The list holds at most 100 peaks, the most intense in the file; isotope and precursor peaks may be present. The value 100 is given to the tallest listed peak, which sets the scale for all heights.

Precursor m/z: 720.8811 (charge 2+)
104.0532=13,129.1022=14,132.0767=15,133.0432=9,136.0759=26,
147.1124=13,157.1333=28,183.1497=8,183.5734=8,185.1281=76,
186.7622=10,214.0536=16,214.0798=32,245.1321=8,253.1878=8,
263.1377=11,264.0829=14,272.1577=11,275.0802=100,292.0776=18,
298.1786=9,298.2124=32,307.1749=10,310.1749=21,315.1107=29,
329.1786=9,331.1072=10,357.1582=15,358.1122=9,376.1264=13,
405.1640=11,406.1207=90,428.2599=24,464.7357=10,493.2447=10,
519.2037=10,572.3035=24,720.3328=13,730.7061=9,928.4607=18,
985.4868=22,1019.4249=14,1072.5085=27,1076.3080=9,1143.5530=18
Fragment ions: 147.11 -> y1, 310.17 -> y2, 572.30 -> y4, 928.46 -> y7, 464.74 -> y7²⁺, 985.49 -> y8, 493.24 -> y8²⁺, 1072.51 -> y9, 1143.55 -> y10, 185.13 -> b2, 298.21 -> b3, 129.10 -> y1-H2O, 157.13 -> a2, 272.16 -> internal LAS, 315.11 -> internal GPC[+57.0215], 357.16 -> internal PC[+57.0215]V, 133.04 -> imm. C(cam), 136.08 -> imm. Y
Match: LALASGPC[+57.0215]VYVYK (0.90); or LAIASGPC[+57.0215]VYVYK (0.10)
Leucine and isoleucine cannot be told apart here.
Formula: C67H105N15O18S | Monoisotopic mass: 1439.7483 Da | Precursor mass error: -0.4 ppm | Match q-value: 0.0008 | Measured neutral mass: 1439.748 Da

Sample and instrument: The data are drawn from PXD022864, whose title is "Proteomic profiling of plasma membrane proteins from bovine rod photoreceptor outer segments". Species listed for the study: Bos taurus and Mus musculus. Protein digestion was performed with trypsin. Fragmentation: HCD; instrument: Q Exactive HF.